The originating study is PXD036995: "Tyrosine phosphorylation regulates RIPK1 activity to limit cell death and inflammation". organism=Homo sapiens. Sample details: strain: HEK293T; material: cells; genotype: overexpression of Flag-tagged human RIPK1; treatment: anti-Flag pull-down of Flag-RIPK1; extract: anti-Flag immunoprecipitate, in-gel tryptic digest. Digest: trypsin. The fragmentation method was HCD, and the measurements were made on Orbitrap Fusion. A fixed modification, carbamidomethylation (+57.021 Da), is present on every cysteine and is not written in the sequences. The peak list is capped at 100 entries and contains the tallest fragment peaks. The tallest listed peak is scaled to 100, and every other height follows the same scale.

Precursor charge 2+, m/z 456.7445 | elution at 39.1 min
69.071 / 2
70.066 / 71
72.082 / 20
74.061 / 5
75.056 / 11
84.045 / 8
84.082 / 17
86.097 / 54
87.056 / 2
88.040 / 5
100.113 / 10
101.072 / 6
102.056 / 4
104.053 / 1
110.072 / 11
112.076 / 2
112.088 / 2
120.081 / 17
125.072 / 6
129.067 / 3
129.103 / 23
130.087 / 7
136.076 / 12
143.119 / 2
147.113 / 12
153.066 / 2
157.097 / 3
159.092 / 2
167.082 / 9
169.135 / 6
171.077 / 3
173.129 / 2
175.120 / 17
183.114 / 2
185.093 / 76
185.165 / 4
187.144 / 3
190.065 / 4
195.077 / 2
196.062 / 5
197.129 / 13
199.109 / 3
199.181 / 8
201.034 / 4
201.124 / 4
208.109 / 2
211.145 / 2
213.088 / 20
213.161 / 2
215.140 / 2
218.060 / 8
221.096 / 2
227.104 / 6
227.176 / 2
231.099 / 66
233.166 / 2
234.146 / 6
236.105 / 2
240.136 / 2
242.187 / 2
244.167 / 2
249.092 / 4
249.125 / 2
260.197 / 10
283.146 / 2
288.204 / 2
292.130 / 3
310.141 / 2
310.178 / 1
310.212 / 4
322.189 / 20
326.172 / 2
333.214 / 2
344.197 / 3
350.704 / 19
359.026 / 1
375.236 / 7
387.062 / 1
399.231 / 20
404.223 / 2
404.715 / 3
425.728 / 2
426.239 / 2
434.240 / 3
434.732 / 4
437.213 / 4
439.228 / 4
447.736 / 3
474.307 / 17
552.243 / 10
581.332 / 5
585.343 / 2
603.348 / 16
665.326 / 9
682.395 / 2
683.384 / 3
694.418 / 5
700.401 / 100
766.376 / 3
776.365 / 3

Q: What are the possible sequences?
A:
* DPPEVSLR - firm, 99%

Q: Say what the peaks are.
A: 70.066 -> immonium P | 72.082 -> immonium V | 84.045 -> immonium E-H2O | 86.097 -> immonium L/I | 88.040 -> a_1 | 102.056 -> immonium E | 112.088 -> immonium R-NH3 | 173.129 -> internal SL-CO | 175.120 -> y_1 | 183.114 -> internal SL-H2O | 185.093 -> a_2 | 195.077 -> b_2-H2O | 199.109 -> internal PE-CO | 201.124 -> internal SL | 213.088 -> b_2 | 227.104 -> internal PE | 288.204 -> y_2 | 292.130 -> b_3-H2O | 310.141 -> b_3 | 326.172 -> internal PEV | 350.704 -> y_6²⁺ | 375.236 -> y_3 | 399.231 -> y_7²⁺ | 447.736 -> prec-H2O²⁺ | 474.307 -> y_4 | 585.343 -> y_5-H2O | 603.348 -> y_5 | 682.395 -> y_6-H2O | 700.401 -> y_6

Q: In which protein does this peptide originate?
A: Fucose-1-phosphate guanylyltransferase (FPGT, O14772), residues 19 to 26; the same sequence is also encoded elsewhere (other genes: 1).

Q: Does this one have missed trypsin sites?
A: Zero.